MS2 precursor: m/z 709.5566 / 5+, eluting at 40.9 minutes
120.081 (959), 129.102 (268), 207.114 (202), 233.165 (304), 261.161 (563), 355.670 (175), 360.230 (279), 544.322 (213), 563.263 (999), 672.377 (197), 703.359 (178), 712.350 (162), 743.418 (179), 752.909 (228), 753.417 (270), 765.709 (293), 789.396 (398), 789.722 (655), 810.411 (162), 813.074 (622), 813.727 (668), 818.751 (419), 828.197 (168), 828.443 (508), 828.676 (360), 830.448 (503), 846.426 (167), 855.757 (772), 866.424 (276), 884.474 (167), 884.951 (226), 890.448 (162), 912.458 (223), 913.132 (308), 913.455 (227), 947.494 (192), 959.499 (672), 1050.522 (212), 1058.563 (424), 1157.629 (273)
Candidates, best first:
1) LGVRGDWEHPYLTLMPHYEAAQIGVFGEMAR: 90%
Modified residues: none
Chemical formula: C161H239N43O44S2
Theoretical neutral mass: 3542.7228 Da
Explained intensity: 39%
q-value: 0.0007
Measured neutral mass: 3542.747 Da
Residues whose order the peaks leave open: L1-E8, P10-M15, P16-E19, G27-R31
Assigned peaks: 563.26 (y5), 355.67 (y6^2+), 866.42 (y8), 913.46 (b8), 1050.52 (b9), 884.95 (b15^2+), 765.71 (b19^3+), 789.40 (b20^3+), 813.07 (b21^3+), 855.76 (b22^3+), 912.46 (b24^3+), 703.36 (b12-18^2+), 120.08 (immonium F)

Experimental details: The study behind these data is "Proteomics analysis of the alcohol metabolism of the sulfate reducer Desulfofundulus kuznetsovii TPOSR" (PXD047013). Sample source (organism): Desulfofundulus sp. TPOSR. Conditions of this sample: strain: TPOSR (DSM 110707); genome: GCF_011393055.1; material: cells; treatment: lactate (20 mM) as electron donor; time: mid-exponential phase. Protease for the digest: trypsin. Fragmentation by HCD; spectra measured on Orbitrap Exploris 480.